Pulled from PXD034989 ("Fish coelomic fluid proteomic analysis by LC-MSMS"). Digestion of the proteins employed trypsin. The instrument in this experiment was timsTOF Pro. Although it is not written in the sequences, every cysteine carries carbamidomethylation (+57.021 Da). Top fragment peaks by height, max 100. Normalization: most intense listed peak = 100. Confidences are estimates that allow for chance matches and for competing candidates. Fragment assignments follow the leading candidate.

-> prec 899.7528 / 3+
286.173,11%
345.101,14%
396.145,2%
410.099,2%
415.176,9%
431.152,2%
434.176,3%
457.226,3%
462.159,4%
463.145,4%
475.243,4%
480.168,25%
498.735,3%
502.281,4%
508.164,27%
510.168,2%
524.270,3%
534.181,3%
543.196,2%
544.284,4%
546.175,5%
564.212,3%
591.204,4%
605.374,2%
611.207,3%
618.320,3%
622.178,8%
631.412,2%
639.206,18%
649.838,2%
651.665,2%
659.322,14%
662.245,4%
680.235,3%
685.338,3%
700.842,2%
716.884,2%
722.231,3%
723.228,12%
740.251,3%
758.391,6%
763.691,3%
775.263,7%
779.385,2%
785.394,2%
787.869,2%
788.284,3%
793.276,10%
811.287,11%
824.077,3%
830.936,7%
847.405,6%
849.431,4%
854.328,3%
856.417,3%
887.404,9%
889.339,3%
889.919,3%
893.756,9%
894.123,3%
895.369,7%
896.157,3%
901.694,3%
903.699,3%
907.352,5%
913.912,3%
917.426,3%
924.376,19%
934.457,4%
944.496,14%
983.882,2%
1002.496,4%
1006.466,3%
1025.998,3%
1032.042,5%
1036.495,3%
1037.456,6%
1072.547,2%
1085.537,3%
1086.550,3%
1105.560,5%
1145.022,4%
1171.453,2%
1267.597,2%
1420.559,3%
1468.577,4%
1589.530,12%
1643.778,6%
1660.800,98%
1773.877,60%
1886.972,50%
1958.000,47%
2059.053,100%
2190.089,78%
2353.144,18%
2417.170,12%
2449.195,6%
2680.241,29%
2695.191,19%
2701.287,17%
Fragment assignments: 286.17 [int. TAL]; 345.10 [b3]; 457.23 [y3-H2O]; 475.24 [y3]; 480.17 [a4]; 508.16 [b4]; 524.27 [y8++]; 611.21 [a5]; 622.18 [b5-NH3]; 639.21 [b5]; 659.32 [y5]; 723.23 [b6-NH3]; 740.25 [b6]; 793.28 [b7-H2O]; 811.29 [b7]; 893.76 [parent-H2O+++]; 907.35 [b8-NH3]; 917.43 [y7-NH3]; 924.38 [b8]; 934.46 [y7]; 1037.46 [b9]; 1086.55 [y9-H2O]; 1643.78 [y15-NH3]; 1660.80 [y15]; 1773.88 [y16]; 1886.97 [y17]; 1958.00 [y18]; 2059.05 [y19]; 2190.09 [y20]; 2353.14 [y21]; 2449.20 [y22-H2O]
Call: DDNYMTALIPVDASSGLQFPSHYR 0.90
Molecular formula: C119H177N31O39S | Monoisotopic mass: 2696.2541 Da | Mass error: -6.5 ppm | Protein: Zona pellucida sperm-binding protein 4 (A0A8C9Y2P7)